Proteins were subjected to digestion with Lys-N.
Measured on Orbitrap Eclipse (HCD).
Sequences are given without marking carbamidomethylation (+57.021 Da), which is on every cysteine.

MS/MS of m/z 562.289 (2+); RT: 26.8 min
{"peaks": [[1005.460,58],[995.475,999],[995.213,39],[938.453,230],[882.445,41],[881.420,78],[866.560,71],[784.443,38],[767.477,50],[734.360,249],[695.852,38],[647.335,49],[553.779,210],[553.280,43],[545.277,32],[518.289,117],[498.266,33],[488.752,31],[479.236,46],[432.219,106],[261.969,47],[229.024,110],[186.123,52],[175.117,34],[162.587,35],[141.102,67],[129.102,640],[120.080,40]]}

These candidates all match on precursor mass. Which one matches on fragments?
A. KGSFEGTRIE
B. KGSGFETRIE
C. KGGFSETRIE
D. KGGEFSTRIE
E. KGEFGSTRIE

Answer C: KGGFSETRIE. Count the b and y ions that match: 5 for A, 6 for B, 8 for C, 6 for D and 5 for E.

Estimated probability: 99%
Peak annotations:
120.080,immonium F
186.123,b2
432.219,b8^2
518.289,y4
553.280,parent-H2O^2
553.779,parent-NH3^2
647.335,y5
734.360,y6
881.420,y7
938.453,y8
995.475,y9